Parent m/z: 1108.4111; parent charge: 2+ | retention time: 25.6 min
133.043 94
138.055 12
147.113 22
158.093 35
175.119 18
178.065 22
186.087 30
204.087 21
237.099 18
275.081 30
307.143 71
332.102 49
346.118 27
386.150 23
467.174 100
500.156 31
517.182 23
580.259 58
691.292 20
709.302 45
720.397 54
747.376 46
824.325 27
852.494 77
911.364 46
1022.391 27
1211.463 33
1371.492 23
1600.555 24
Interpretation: NAC[+57.0215]NGVNDC[+57.0215]GDQSDELC[+57.0215]C[+57.0215]K (confident)
Calculated mass: 2214.8035 Da
Bonds covered: 13 of 18
Ion assignments: 147.113 -> y1, 307.143 -> y2, 467.174 -> y3, 580.259 -> y4, 709.302 -> y5, 824.325 -> y6, 911.364 -> y7, 1211.463 -> y10, 1371.492 -> y11, 1600.555 -> y13, 186.087 -> b2, 346.118 -> b3, 517.182 -> b5, 691.292 -> y5-H2O, 1022.391 -> y8-NH3, 500.156 -> b5-NH3, 158.093 -> a2, 275.081 -> int(C[+57.0215]N), 332.102 -> int(C[+57.0215]NG), 133.043 -> immonium C(cam)

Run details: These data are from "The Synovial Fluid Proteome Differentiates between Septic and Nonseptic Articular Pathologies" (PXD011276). The sample under study is from Equus caballus. Conditions of this sample: material: synovial fluid; health: osteoarthritis; extract: ProteoMiner low-abundance protein enrichment, on-bead tryptic digest. The digesting enzyme was trypsin. The measurements were made on Q Exactive.